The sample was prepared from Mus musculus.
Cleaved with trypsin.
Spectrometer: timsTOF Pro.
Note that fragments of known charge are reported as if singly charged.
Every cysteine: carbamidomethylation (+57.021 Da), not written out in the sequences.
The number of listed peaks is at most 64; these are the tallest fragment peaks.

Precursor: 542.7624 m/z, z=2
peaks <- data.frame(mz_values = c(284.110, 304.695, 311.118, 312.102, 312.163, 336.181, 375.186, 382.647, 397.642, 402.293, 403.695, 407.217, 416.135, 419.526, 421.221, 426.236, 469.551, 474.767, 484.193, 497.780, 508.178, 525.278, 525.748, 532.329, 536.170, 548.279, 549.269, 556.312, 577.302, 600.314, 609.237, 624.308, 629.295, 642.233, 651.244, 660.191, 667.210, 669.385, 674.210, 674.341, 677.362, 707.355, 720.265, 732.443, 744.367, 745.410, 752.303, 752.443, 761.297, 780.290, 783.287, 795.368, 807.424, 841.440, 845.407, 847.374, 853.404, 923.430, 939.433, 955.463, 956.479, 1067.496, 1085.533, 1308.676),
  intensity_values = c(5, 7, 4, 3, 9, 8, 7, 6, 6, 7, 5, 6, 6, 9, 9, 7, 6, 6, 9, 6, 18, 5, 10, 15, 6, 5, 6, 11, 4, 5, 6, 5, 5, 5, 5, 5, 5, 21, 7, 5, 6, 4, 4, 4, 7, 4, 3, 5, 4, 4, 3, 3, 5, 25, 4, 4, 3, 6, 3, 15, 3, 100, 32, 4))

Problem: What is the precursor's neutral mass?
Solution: Mass (neutral) 1083.510 Da, computed as (m/z − 1.00728) × 2.

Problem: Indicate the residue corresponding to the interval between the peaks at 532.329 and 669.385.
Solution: The residue mass of histidine (H) is 137.059, which matches the gap of 137.056.

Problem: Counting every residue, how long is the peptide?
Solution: A total of 9 residues.

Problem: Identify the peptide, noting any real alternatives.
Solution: QDGDHMIIR [high]

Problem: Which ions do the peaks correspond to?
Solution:
532.329: y4
669.385: y5
841.440: y7
421.221: y7^2
956.479: y8
416.135: b4
939.433: y8-NH3
536.170: b5-NH3
667.210: b6-NH3
780.290: b7-NH3

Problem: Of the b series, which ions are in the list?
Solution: b4.

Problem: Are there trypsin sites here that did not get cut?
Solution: No missed sites.